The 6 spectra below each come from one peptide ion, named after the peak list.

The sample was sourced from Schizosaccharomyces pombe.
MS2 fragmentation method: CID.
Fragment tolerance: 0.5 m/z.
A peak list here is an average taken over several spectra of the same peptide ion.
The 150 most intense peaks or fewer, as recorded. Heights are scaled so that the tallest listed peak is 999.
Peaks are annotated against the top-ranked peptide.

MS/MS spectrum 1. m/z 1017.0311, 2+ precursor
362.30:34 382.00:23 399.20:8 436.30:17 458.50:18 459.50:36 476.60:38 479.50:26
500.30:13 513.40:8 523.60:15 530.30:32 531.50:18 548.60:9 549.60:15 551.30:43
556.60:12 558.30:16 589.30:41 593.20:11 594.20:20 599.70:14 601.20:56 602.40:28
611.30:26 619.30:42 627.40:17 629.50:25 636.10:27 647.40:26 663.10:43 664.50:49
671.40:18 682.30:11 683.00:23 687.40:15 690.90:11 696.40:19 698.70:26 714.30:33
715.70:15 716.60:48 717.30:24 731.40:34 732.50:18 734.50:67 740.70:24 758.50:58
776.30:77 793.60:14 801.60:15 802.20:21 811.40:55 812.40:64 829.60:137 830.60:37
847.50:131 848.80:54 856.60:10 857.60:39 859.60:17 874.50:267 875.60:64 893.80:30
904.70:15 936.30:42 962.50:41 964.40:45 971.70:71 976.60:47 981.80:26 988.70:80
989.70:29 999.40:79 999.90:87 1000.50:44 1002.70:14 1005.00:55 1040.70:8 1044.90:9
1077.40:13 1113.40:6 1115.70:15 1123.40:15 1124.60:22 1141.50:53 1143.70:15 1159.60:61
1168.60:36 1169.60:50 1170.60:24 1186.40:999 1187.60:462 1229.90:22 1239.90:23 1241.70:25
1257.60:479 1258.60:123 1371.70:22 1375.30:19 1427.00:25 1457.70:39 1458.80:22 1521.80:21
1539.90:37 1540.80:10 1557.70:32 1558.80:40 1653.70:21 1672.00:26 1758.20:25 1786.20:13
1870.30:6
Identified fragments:
  362.30 y3+ +NTK
  589.30 y5+ +IN
  874.50 y8+ +PST
  1186.40 y11+ +PTN
  1257.60 y12+ +A
  629.50 y12++
  1457.70 y14+ +SL
  776.30 b7+
  847.50 b8+ +A
  1159.60 b11+ +PTN
  1557.70 b15+
  1672.00 b16+ +N
  1168.60 y11-H2O+
  1169.60 y11-NH3+
  758.50 b7-H2O+
  829.60 b8-H2O+
  1141.50 b11-H2O+
  1539.90 b15-H2O+
  830.60 b8-H2O+ M+1
  875.60 y8+ M+1
  1170.60 y11-NH3+ M+1
  1187.60 y11+ M+1
  1258.60 y12+ M+1
  1458.80 y14+ M+1
Best candidate: IDSIFSLAPTNPSTINNTK, probability 99%
Calculated monoisotopic mass: 2032.0477 Da; Backbone bonds with an ion: 7 of 18; Protein match: DNA polymerase epsilon catalytic subunit A (pol2, P87154)

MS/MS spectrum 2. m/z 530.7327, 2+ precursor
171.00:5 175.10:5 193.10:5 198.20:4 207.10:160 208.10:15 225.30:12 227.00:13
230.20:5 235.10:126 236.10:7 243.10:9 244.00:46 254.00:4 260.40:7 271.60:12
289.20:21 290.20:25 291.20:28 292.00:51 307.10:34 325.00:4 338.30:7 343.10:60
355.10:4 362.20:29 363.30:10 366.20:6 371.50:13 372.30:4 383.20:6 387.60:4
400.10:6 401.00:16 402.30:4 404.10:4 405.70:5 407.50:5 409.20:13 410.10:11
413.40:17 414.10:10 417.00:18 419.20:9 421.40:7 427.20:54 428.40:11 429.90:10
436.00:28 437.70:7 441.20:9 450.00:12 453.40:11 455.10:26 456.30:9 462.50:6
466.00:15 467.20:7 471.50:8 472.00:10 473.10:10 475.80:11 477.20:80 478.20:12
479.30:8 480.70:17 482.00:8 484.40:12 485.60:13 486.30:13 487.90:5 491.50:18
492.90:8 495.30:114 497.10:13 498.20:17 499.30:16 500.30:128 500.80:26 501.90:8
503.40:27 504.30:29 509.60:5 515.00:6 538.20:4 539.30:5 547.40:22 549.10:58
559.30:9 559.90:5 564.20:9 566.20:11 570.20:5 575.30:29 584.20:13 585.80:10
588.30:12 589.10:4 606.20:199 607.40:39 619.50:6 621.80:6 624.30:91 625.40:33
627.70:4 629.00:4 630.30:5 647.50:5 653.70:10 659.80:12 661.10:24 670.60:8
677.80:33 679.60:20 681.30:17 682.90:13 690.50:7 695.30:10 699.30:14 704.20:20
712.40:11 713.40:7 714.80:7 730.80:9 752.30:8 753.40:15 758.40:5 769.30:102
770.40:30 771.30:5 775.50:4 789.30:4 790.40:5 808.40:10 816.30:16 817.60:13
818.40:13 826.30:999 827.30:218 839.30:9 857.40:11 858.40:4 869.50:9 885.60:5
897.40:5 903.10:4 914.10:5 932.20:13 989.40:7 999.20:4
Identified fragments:
  291.20 y3+ +SGK
  362.20 y4+ +A
  477.20 y5+ +D
  606.20 y6+ +E
  769.30 y7+ +Y
  826.30 y8+ +G
  495.30 y9++ +Y
  235.10 b2+ +AY
  292.00 b3+ +G
  455.10 b4+ +Y
  207.10 a2+
  427.20 a4+
  363.30 y4+ M+1
  456.30 b4+ M+1
  478.20 y5+ M+1
  827.30 y8+ M+1
Best candidate: AYGYEDASGK, probability 99%
Calculated monoisotopic mass: 1059.4509 Da; Backbone bonds with an ion: 7 of 9; Protein match: N-terminal acetyltransferase A complex subunit nat1 (nat1, O74985)

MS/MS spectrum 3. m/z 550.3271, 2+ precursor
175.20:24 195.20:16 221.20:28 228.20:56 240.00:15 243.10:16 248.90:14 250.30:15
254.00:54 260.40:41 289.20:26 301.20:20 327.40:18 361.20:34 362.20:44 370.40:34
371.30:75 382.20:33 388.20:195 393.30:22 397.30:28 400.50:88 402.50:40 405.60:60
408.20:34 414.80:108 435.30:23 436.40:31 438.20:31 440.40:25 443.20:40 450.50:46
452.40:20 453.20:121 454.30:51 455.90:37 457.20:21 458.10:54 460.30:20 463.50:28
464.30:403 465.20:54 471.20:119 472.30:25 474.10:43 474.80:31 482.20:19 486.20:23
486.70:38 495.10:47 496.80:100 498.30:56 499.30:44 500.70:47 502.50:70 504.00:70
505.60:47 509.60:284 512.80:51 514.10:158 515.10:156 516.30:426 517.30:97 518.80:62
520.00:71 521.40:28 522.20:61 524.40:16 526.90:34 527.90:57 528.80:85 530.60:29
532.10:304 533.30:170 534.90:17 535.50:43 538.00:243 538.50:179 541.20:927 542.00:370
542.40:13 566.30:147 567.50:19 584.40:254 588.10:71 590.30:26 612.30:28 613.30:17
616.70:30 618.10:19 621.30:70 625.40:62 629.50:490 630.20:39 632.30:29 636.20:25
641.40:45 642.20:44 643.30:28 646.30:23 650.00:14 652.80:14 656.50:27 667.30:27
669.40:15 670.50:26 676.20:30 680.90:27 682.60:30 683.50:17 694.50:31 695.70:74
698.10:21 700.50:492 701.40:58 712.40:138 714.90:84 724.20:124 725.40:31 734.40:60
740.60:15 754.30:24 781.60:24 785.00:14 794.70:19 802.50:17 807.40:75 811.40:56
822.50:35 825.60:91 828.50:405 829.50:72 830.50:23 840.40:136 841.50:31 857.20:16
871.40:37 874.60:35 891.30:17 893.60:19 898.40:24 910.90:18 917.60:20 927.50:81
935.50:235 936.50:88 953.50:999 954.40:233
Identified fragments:
  388.20 y3+ +QIK
  516.30 y4+ +Q
  629.50 y5+ +I
  700.50 y6+ +A
  828.50 y7+ +Q
  414.80 y7++
  927.50 y8+ +V
  464.30 y8++
  471.20 b5+
  584.40 b6+ +I
  712.40 b7+ +Q
  840.40 b8+ +Q
  953.50 b9+ +I
  498.30 y4-H2O+
  382.20 b4-H2O+
  453.20 b5-H2O+
  566.30 b6-H2O+
  935.50 b9-H2O+
  541.20 prec-H2O++
  472.30 b5+ M+1
  517.30 y4+ M+1
  701.40 y6+ M+1
  829.50 y7+ M+1
  841.50 b8+ M+1
  954.40 b9+ M+1
Best candidate: ATVQAIQQIK, probability 99%
Calculated monoisotopic mass: 1098.6397 Da; Backbone bonds with an ion: 8 of 9; Protein match: Large ribosomal subunit protein uL15m (mrpl10, Q9Y7M5)

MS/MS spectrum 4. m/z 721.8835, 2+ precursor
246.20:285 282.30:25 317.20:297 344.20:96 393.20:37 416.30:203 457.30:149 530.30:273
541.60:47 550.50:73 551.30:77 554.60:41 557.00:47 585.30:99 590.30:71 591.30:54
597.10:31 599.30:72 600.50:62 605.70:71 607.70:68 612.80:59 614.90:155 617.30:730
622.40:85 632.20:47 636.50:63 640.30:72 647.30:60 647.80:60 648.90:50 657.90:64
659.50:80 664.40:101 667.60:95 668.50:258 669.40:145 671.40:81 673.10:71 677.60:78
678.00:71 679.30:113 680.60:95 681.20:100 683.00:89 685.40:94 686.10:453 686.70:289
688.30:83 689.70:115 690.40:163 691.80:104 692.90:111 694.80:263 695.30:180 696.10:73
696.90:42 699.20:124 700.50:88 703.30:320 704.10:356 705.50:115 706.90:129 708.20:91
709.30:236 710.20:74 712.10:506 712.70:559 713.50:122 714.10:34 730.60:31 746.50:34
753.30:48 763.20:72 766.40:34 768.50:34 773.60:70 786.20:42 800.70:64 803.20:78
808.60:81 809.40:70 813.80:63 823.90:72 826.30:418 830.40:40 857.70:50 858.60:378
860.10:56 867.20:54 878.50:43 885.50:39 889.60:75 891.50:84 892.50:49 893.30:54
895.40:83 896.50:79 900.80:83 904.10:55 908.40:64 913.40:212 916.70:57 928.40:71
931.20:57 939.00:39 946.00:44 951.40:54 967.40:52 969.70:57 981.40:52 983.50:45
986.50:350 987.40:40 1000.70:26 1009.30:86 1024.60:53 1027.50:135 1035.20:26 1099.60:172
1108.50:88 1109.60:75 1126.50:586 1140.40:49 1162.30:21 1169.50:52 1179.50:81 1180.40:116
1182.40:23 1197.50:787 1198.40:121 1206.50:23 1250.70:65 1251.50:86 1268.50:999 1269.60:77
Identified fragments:
  246.20 y2+ +AR
  317.20 y3+ +A
  416.30 y4+ +V
  530.30 y5+ +N
  617.30 y6+ +S
  858.60 y8+ +QL
  986.50 y9+ +Q
  1099.60 y10+ +L
  614.90 y11++ +E
  664.40 y12++ +V
  344.20 b3+ +DVE
  457.30 b4+ +L
  585.30 b5+ +Q
  826.30 b7+ +QL
  913.40 b8+ +S
  1027.50 b9+ +N
  1126.50 b10+ +V
  1197.50 b11+ +A
  1268.50 b12+ +A
  599.30 y6-H2O+
  695.30 b6-H2O+
  895.40 b8-H2O+
  1108.50 b10-H2O+
  1179.50 b11-H2O+
  1250.70 b12-H2O+
  1251.50 b12-NH3+
  712.70 prec-H2O++
  987.40 y9+ M+1
  1198.40 b11+ M+1
  1269.60 b12+ M+1
Best candidate: DVELQQLSNVAAR, probability 99%
Calculated monoisotopic mass: 1441.7525 Da; Backbone bonds with an ion: 11 of 12; Protein match: ATP-dependent RNA helicase dbp10 (dbp10, Q09719)

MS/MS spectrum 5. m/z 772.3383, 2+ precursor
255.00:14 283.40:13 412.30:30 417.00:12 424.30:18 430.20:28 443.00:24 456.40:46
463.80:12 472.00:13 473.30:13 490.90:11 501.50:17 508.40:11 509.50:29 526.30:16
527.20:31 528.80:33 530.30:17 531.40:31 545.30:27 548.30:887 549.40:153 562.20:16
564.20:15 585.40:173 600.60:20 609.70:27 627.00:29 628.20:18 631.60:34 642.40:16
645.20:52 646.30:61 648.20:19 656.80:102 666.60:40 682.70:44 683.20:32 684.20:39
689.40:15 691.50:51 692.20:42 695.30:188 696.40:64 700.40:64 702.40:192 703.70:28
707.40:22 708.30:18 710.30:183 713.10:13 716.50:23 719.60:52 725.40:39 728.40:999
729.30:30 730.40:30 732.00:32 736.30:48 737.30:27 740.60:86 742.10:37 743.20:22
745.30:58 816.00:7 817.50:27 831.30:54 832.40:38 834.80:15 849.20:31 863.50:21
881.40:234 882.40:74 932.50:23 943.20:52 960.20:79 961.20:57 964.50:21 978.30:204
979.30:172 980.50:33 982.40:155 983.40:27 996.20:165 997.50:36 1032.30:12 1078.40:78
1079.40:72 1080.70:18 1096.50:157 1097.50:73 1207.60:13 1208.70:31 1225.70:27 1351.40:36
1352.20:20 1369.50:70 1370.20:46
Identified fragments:
  548.30 y4+
  695.30 y5+ +M(ox)
  881.40 y7+ +DA
  982.40 y8+ +T
  1096.50 y9+ +N
  656.80 y11++ +SE
  849.20 b9+
  996.20 b10+ +M(ox)
  1369.50 b13+ +PYI
  964.50 y8-H2O+
  1078.40 y9-H2O+
  430.20 b5-H2O+
  645.20 b7-H2O+
  831.30 b9-H2O+
  978.30 b10-H2O+
  1351.40 b13-H2O+
  549.40 y4+ M+1
  696.40 y5+ M+1
  882.40 y7+ M+1
  983.40 y8+ M+1
  1097.50 y9+ M+1
Best candidate: GSSSENTDAM(ox)PYIR, probability 99%
Calculated monoisotopic mass: 1542.6620 Da; Backbone bonds with an ion: 7 of 13; Protein match: Probable cysteine--tRNA ligase (SPAC29E6.06c, Q09860)

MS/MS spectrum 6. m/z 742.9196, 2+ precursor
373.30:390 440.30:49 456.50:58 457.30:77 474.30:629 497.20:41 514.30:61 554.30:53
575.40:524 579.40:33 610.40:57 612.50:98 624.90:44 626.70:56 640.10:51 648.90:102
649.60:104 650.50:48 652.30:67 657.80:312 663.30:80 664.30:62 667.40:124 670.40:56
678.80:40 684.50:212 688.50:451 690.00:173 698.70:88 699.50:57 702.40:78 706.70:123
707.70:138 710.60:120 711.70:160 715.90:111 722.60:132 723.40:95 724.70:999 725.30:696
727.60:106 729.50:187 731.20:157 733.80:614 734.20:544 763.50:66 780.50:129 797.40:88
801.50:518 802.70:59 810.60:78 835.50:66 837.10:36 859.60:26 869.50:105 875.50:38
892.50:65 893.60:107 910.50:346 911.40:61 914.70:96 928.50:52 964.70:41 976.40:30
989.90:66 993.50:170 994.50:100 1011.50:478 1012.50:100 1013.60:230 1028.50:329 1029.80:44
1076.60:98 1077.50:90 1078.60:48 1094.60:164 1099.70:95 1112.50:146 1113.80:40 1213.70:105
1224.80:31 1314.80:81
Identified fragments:
  373.30 y3+ +PEK
  474.30 y4+ +T
  575.40 y5+ +T
  688.50 y6+ +I
  801.50 y7+ +I
  914.70 y8+ +I
  1028.50 y9+ +N
  1099.70 y10+ +A
  1213.70 y11+ +N
  1314.80 y12+ +T
  657.80 y12++
  707.70 y13++ +V
  684.50 b7+
  797.40 b8+ +I
  910.50 b9+ +I
  1011.50 b10+ +T
  1112.50 b11+ +T
  670.40 y6-H2O+
  440.30 b5-NH3+
  554.30 b6-NH3+
  667.40 b7-NH3+
  780.50 b8-NH3+
  892.50 b9-H2O+
  893.60 b9-NH3+
  993.50 b10-H2O+
  1094.60 b11-H2O+
  733.80 prec-H2O++
  911.40 b9+ M+1
  994.50 b10-H2O+ M+1
  1012.50 b10+ M+1
Best candidate: AVTNANIIITTPEK, probability 99%
Calculated monoisotopic mass: 1483.8246 Da; Backbone bonds with an ion: 11 of 13; Protein match: RQC trigger complex helicase rqt2 (rqt2, O60072)